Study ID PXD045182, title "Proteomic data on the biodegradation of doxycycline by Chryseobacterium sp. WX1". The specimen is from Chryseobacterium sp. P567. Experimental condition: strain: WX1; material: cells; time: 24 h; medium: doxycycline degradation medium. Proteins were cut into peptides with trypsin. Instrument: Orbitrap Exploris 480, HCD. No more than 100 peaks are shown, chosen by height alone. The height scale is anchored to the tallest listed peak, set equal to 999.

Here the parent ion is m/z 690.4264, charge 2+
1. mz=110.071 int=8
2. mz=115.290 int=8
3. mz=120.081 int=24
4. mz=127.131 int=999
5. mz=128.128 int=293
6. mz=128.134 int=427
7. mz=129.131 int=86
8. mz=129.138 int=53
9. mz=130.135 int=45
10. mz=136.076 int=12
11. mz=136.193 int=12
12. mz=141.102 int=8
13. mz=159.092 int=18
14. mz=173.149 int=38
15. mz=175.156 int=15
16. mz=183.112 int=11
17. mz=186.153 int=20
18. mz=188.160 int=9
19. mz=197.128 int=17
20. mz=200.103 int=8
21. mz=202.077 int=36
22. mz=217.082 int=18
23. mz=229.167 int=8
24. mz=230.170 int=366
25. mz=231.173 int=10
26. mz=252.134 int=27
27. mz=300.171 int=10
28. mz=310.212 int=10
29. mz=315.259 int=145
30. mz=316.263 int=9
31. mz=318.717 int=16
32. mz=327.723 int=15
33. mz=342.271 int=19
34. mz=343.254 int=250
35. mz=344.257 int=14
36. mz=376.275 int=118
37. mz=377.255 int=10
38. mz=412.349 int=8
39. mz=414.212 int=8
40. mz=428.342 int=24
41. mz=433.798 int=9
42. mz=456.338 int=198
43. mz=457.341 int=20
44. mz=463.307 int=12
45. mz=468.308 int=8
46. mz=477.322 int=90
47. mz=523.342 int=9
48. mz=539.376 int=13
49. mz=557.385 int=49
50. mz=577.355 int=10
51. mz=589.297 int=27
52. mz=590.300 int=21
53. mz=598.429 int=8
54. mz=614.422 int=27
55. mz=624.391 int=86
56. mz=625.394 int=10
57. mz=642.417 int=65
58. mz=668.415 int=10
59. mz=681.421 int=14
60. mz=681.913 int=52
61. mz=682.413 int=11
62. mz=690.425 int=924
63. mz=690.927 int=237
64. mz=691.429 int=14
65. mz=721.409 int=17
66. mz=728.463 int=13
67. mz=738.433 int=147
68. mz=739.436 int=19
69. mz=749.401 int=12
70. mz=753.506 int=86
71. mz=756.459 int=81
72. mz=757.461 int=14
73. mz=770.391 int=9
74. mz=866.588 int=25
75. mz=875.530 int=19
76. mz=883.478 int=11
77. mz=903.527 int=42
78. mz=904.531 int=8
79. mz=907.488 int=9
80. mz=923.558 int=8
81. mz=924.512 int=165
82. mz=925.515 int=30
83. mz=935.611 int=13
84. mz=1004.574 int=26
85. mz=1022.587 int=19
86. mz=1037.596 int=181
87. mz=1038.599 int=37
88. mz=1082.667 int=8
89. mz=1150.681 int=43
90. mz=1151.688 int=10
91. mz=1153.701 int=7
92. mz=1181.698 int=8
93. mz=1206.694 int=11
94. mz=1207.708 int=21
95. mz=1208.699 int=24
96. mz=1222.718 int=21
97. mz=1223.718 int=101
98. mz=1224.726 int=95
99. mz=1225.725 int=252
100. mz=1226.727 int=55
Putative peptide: [+229.1629]-ILWNFTK[+229.1629]
Est. probability: 0.99
Modified residues: a TMT 6/10/11-plex tag on the N-terminus and a TMT 6/10/11-plex tag on K7; Molecular formula: C62[13C]8H108N12[15N]2O14; Calculated mass: 1378.8379 Da; Precursor error: +0.3 ppm; Matched intensity: 80%; Backbone bonds with an ion: 6 of 6; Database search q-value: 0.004; Observed mass: 1378.838 Da; Stretches of unproven order: none
Matched peaks: 120.08 = imm(F); 127.13 = tag reporter; 128.13 = tag reporter; 128.13 = tag reporter; 129.13 = tag reporter; 129.14 = tag reporter; 130.14 = tag reporter; 159.09 = imm(W); 230.17 = whole tag; 231.17 = whole tag 13C; 300.17 = internal LW; 315.26 = a(1); 316.26 = a(1) 13C; 343.25 = b(1); 344.26 = b(1) 13C; 376.28 = y(1); 414.21 = internal LWN; 428.34 = a(2); 456.34 = b(2); 457.34 = b(2) 13C; 477.32 = y(2); 614.42 = a(3); 624.39 = y(3); 625.39 = y(3) 13C; 642.42 = b(3); 681.42 = precursor-H2O++; 681.91 = precursor-NH3++; 682.41 = precursor-NH3++ 13C; 690.43 = precursor++; 690.93 = precursor++ 13C; 691.43 = precursor++ 13C2; 721.41 = y(4)-NH3; 728.46 = a(4); 738.43 = y(4); 739.44 = y(4) 13C; 756.46 = b(4); 757.46 = b(4) 13C; 875.53 = a(5); 903.53 = b(5); 904.53 = b(5) 13C; 907.49 = y(5)-NH3; 924.51 = y(5); 925.52 = y(5) 13C; 1004.57 = b(6); 1037.60 = y(6); 1038.60 = y(6) 13C